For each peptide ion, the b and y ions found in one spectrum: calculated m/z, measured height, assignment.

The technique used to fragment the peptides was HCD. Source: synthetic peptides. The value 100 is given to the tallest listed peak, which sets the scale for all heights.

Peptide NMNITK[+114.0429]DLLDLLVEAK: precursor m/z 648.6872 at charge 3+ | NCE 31
787.456 | 100 = y7 / 246.091 | 51 = b2 / 900.540 | 42 = y8 / 736.422 | 40 = y12(2+) /
559.345 | 33 = y5 / 446.261 | 29 = y4 / 672.429 | 27 = y6 / 849.985 | 24 = y14(2+) /
360.134 | 22 = b3 / 1128.651 | 21 = y10 / 218.150 | 20 = y2 / 347.193 | 20 = y3 /
473.218 | 14 = b4 / 792.964 | 14 = y13(2+) / 685.898 | 13 = y11(2+) / 1013.624 | 11 = y9 /
1044.514 | 10 = b8 / 931.430 | 8 = b7 / 636.816 | 7 = b10(2+) / 147.113 | 6 = y1 /
799.435 | 5 = b13(2+) / 1471.837 | 5 = y12 / 1370.789 | 4 = y11

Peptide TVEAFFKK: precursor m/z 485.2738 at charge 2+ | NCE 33
769.424 | 100 = y6 / 201.123 | 46 = b2 / 640.382 | 28 = y5 / 275.208 | 26 = y2 /
422.276 | 17 = y3 / 569.345 | 14 = y4 / 147.113 | 12 = y1 / 868.493 | 8 = y7 /
434.750 | 5 = y7(2+) / 330.166 | 4 = b3 / 385.216 | 2 = y6(2+) / 401.203 | 2 = b4

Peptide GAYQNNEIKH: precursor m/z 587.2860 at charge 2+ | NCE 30
156.077 | 100 = y1 / 523.257 | 99 = y8(2+) / 754.384 | 69 = y6 / 292.129 | 58 = b3 /
284.172 | 36 = y2 / 882.443 | 31 = y7 / 441.725 | 22 = y7(2+) / 640.341 | 22 = y5 /
558.775 | 19 = y9(2+) / 397.256 | 15 = y3 / 1045.506 | 14 = y8 / 129.066 | 11 = b2 /
890.400 | 8 = b8 / 526.298 | 7 = y4 / 777.316 | 6 = b7 / 420.188 | 5 = b4 /
377.696 | 3 = y6(2+)

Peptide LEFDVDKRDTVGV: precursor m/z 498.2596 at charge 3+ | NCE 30
625.822 | 100 = y11(2+) / 690.344 | 53 = y12(2+) / 243.134 | 26 = b2 / 552.288 | 14 = y10(2+) /
118.086 | 12 = y1 / 175.108 | 11 = y2 / 494.775 | 11 = y9(2+) / 387.727 | 9 = y7(2+) /
774.447 | 7 = y7 / 889.474 | 7 = y8 / 646.352 | 6 = y6 / 445.241 | 3 = y8(2+) /
988.542 | 3 = y9 / 274.176 | 2 = y3 / 688.346 | 2 = b12(2+) / 1103.569 | 2 = y10

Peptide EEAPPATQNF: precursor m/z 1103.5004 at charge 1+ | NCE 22
774.378 | 100 = y7 / 845.415 | 19 = y8 / 696.320 | 12 = b7 / 824.378 | 11 = b8 /
938.421 | 7 = b9 / 595.272 | 5 = b6 / 677.325 | 5 = y6 / 509.235 | 3 = y4 /
408.188 | 1 = y3

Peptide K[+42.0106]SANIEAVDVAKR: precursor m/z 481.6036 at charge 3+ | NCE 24
636.849 | 100 = y12(2+) / 593.333 | 99 = y11(2+) / 588.346 | 79 = y5 / 758.452 | 37 = y7 /
556.309 | 36 = b5 / 687.415 | 28 = y6 / 344.211 | 25 = y6(2+) / 756.389 | 25 = b7 /
557.814 | 24 = y10(2+) / 473.319 | 23 = y4 / 685.352 | 22 = b6 / 379.730 | 21 = y7(2+) /
258.145 | 19 = b2 / 343.179 | 18 = b6(2+) / 374.251 | 18 = y3 / 443.225 | 17 = b4 /
444.251 | 16 = y8(2+) / 378.698 | 15 = b7(2+) / 294.677 | 14 = y5(2+) / 887.495 | 14 = y8 /
500.793 | 11 = y9(2+) / 237.163 | 9 = y4(2+) / 175.119 | 7 = y1 / 329.182 | 7 = b3 /
970.484 | 7 = b9 / 303.214 | 5 = y2 / 428.232 | 5 = b8(2+) / 1000.579 | 2 = y9 /
278.658 | 1 = b5(2+) / 485.746 | 1 = b9(2+)

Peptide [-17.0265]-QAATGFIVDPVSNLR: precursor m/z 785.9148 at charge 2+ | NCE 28
685.399 | 100 = y6 / 899.495 | 98 = y8 / 800.426 | 92 = y7 / 559.251 | 91 = b6 /
1012.579 | 66 = y9 / 412.183 | 56 = b5 / 672.335 | 37 = b7 / 355.161 | 16 = b4 /
489.278 | 14 = y4 / 1216.668 | 11 = y11 / 1159.647 | 10 = y10 / 771.404 | 9 = b8 /
175.119 | 8 = y1 / 402.246 | 4 = y3 / 288.203 | 3 = y2 / 588.346 | 3 = y5 /
254.114 | 2 = b3 / 506.793 | 2 = y9(2+) / 659.362 | 2 = y12(2+) / 580.327 | 1 = y10(2+) /
730.399 | 1 = y14(2+) / 1396.711 | 1 = b14

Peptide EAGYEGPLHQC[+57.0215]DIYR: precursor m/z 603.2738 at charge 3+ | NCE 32
629.803 | 100 = y10(2+) / 496.224 | 51 = y7(2+) / 854.383 | 47 = y6 / 694.325 | 43 = y11(2+) /
804.367 | 33 = y13(2+) / 991.441 | 33 = y7 / 726.324 | 27 = y5 / 601.293 | 23 = y9(2+) /
451.266 | 20 = y3 / 175.119 | 12 = y1 / 775.856 | 9 = y12(2+) / 201.087 | 7 = b2 /
338.182 | 7 = y2 / 1104.526 | 7 = y8 / 566.293 | 5 = y4 / 258.108 | 4 = b3 /
552.766 | 4 = y8(2+) / 839.886 | 4 = y14(2+) / 1258.600 | 3 = y10 / 1201.578 | 2 = y9

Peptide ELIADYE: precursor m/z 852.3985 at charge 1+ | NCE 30
243.134 | 100 = b2 / 311.124 | 54 = y2 / 356.218 | 45 = b3 / 542.282 | 12 = b5 /
426.151 | 9 = y3 / 427.255 | 9 = b4 / 497.188 | 8 = y4

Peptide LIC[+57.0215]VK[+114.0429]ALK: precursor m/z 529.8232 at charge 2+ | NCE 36
832.471 | 100 = y6 / 573.372 | 35 = y4 / 672.440 | 23 = y5 / 147.113 | 21 = y1 /
227.175 | 17 = b2 / 331.234 | 11 = y3 / 945.555 | 10 = y7 / 260.197 | 9 = y2 /
387.206 | 8 = b3 / 416.739 | 7 = y6(2+) / 728.412 | 3 = b5

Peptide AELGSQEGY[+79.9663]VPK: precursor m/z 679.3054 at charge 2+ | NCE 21
579.266 | 100 = y10(2+) / 244.166 | 37 = y2 / 1044.440 | 36 = y9 / 1114.445 | 28 = b10 /
201.087 | 20 = b2 / 643.285 | 16 = y5 / 772.328 | 15 = y6 / 314.171 | 14 = b3 /
987.418 | 12 = y8 / 343.234 | 11 = y3 / 1157.524 | 11 = y10 / 586.283 | 8 = b6 /
715.326 | 8 = b7 / 1015.377 | 8 = b9 / 371.193 | 7 = b4 / 458.225 | 6 = b5 /
643.787 | 5 = y11(2+) / 900.386 | 4 = y7 / 522.724 | 3 = y9(2+) / 147.113 | 2 = y1 /
494.213 | 2 = y8(2+)